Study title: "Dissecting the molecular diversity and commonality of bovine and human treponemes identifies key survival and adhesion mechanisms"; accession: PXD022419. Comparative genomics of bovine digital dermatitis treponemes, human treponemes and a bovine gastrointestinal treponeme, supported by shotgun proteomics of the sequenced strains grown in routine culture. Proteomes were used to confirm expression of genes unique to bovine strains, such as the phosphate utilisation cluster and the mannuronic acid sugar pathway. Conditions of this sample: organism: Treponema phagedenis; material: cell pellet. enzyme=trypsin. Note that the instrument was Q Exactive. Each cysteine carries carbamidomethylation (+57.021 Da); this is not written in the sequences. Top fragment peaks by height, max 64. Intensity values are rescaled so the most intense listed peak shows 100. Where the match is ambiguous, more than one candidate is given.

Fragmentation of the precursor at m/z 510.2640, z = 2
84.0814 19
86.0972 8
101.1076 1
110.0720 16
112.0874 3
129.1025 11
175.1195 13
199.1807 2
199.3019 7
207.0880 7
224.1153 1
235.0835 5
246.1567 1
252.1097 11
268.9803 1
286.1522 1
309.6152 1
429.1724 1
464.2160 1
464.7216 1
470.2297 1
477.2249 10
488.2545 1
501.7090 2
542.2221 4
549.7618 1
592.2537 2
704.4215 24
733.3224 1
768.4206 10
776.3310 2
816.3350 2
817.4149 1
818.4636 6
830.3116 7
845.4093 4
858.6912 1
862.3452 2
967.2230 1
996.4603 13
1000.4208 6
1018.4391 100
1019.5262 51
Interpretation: HNPVM(+15.99)LHR
Confidence: 80%
Competing matches: none of these - 20%
Precursor neutral mass: 1018.513 Da
Matched peaks:
84.0814 19 none
86.0972 8 imm(L/I)
101.1076 1 none
110.0720 16 imm(H)
112.0874 3 imm(R-17)
129.1025 11 none
175.1195 13 y1
199.1807 2 none
199.3019 7 none
207.0880 7 none
224.1153 1 a2
235.0835 5 b2-17
246.1567 1 none
252.1097 11 b2
268.9803 1 none
286.1522 1 none
309.6152 1 none
429.1724 1 none
464.2160 1 none
464.7216 1 none
470.2297 1 none
477.2249 10 none
488.2545 1 none
501.7090 2 none
542.2221 4 none
549.7618 1 none
592.2537 2 none
704.4215 24 y6-64
733.3224 1 none
768.4206 10 y6
776.3310 2 none
816.3350 2 none
817.4149 1 a7
818.4636 6 y7-64
830.3116 7 none
845.4093 4 b7
858.6912 1 none
862.3452 2 none
967.2230 1 none
996.4603 13 none
1000.4208 6 none
1018.4391 100 none
1019.5262 51 p